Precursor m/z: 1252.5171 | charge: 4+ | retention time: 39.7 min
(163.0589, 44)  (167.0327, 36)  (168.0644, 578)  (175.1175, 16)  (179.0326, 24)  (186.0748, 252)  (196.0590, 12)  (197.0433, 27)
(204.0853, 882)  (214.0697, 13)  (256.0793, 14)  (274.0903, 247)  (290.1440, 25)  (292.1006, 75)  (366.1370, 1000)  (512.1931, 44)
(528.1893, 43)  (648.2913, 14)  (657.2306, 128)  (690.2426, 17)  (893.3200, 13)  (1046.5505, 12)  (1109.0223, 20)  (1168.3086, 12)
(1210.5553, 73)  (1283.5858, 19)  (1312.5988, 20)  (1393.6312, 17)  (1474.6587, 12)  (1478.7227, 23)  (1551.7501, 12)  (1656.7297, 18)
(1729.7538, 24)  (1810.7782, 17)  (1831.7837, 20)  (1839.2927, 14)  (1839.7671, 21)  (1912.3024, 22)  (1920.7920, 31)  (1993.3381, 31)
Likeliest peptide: unknown
Precursor neutral mass: 5006.039 Da

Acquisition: Proteins were subjected to digestion with trypsin. Acquired with HCD fragmentation.